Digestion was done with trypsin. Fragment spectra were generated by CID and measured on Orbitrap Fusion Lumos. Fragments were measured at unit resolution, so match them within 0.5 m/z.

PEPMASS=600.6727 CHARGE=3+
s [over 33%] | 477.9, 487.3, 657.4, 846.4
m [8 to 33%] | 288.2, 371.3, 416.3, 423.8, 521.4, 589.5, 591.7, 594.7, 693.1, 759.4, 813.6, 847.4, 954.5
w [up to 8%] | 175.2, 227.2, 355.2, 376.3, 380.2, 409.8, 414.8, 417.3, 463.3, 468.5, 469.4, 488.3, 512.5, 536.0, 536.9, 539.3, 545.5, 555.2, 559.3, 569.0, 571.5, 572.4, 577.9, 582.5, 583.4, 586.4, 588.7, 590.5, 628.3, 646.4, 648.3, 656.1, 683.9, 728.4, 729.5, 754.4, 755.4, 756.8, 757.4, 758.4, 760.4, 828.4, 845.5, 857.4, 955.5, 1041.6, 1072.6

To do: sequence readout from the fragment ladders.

Precursor m/z 600.6727 at 3+ works out to 1798.996 Da neutral mass.

y series, read from the C-terminus, starting from water plus a proton (19.018):
y1 175.2: +156.2 = R
y2 288.2: +113.0 = L/I
y3 416.3: +128.1 = Q
y4 487.3: +71.0 = A
y6 728.4: +241.1 = a gap consistent with L/I + Q
y7 857.4: +129.0 = E
y8 954.5: +97.1 = P
y9 1041.6: +87.1 = S
Difference between MH+ and the last y ion: 758.4 = residues left unassigned

b series, N-terminal end first, starting from the mass of a proton (1.007):
b? 559.3: +558.3 = residues left unassigned
b? 646.4: +87.1 = S
b? 759.4: +113.0 = L/I
b? 846.4: +87.0 = S
b? 1072.6: +226.2 = a gap consistent with E + P, or L/I + L/I

These singly charged ions give only part of the sequence: [558.3]SLSPE[241.1]AQLR. Read L as L or I.

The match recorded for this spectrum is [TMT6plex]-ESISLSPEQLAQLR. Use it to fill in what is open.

[TMT6plex]-ESI accounts for the 558.3 gap (calc. 558.322).
QL accounts for the 241.1 gap (calc. 241.143).
Whole peptide: calculated 1798.999 Da, measured 1798.996.

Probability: 0.99
Peak annotations: 175.2 = y1 | 288.2 = y2 | 416.3 = y3 | 487.3 = y4 | 728.4 = y6 | 857.4 = y7 | 954.5 = y8 | 477.9 = y8^2 | 1041.6 = y9 | 521.4 = y9^2 | 577.9 = y10^2 | 559.3 = b3 | 646.4 = b4 | 759.4 = b5 | 846.4 = b6 | 423.8 = b6^2 | 1072.6 = b8 | 536.9 = b8^2 | 657.4 = b10^2 | 693.1 = b11^2 | 813.6 = b13^2 | 628.3 = b4-18 | 828.4 = b6-18 | 463.3 = b7-18^2 | 591.7 = b9-18^2 | 648.3 = b10-18^2 | 683.9 = b11-18^2 | 594.7 = parent-18^3 | 417.3 = y3+i | 488.3 = y4+i | 729.5 = y6+i | 760.4 = b5+i | 847.4 = b6+i | 955.5 = y8+i